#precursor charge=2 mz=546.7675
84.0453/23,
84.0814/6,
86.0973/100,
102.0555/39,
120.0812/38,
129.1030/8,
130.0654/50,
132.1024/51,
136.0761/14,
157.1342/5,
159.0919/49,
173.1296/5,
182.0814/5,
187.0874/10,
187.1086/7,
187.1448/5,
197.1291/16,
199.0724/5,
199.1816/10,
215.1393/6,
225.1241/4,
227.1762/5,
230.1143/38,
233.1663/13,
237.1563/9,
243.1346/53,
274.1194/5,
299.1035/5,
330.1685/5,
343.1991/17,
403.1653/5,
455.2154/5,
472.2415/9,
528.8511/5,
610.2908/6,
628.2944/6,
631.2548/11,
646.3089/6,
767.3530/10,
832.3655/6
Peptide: TQLESSWEL - very high, 99%
Calculated mass: 1091.5135 Da
Error: +6.3 ppm
Backbone bonds with an ion: 5 of 8
Protein: E3 ubiquitin-protein ligase HECTD1 (HECTD1, Q9ULT8)
Measured neutral mass: 1091.520 Da
Marked peaks: 84.0453 is Imm-E-H2O; 86.0973 is Imm-L/I; 102.0555 is Imm-E; 132.1024 is y1; 159.0919 is Imm-W; 230.1143 is b2; 243.1346 is y2-H2O; 274.1194 is int SW; 330.1685 is int LES; 343.1991 is b3; 403.1653 is int SWE; 455.2154 is b4-NH3; 472.2415 is b4; 628.2944 is b6-H2O; 646.3089 is b6

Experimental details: Taxonomy: Homo sapiens. The sample: extract: MHC class I immunoprecipitated peptides. No protease step here; the peptides were measured undigested. Instrument = orbitrap.